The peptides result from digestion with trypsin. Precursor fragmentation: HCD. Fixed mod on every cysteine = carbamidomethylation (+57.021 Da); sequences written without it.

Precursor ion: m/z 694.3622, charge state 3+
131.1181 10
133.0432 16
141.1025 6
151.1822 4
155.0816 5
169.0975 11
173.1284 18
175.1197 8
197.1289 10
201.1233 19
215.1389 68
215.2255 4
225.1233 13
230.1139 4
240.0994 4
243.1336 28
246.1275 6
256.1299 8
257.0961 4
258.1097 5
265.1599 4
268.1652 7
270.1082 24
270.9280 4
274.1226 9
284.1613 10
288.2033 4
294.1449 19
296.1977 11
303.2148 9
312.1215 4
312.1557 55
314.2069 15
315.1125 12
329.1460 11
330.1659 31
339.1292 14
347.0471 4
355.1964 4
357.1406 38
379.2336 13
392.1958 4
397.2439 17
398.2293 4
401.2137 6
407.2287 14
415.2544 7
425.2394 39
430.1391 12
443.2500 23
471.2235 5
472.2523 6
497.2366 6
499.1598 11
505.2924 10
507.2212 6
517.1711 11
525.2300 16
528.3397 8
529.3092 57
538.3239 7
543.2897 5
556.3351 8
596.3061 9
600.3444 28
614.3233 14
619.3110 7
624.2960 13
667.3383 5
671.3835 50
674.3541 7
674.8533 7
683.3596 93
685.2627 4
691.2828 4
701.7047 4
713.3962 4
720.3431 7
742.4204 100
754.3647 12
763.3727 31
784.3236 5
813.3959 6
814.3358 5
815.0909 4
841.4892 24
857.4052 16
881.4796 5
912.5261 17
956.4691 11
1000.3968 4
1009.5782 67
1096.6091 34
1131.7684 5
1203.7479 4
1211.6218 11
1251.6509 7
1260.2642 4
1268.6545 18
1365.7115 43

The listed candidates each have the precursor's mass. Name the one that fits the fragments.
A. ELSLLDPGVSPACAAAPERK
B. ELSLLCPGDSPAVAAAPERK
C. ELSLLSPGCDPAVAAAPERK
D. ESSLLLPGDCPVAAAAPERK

B
For the b and y ions, the match counts are 11 for A, 19 for B, 15 for C and 10 for D.

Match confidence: very high
What each peak is:
133.04	imm C(cam)
141.10	internal PA-CO
155.08	internal PG
169.10	internal PA
173.13	internal LS-CO
201.12	internal LS
215.14	a2
225.12	b2-H2O
243.13	b2
246.13	internal LC-CO
256.13	internal SPA
265.16	y4++
268.17	internal PAV
270.11	internal PGD
274.12	internal LC
296.20	internal LSL-H2O
303.21	y2
312.16	b3-H2O
314.21	internal LSL
315.11	internal CPG
330.17	b3
355.20	internal SPAV
357.14	internal PGDS
415.25	a4
425.24	b4-H2O
430.14	internal CPGD
443.25	b4
505.29	y10++
525.23	internal PGDSPA
528.34	a5
529.31	y4
538.32	b5-H2O
556.34	b5
600.34	y5
671.38	y6
674.35	y14-H2O++
674.85	y14-H2O++ iso1
683.36	y14++
742.42	y7
754.36	y15-H2O++
763.37	y15++
841.49	y8
912.53	y9
1009.58	y10
1096.61	y11
1268.65	y13
1365.71	y14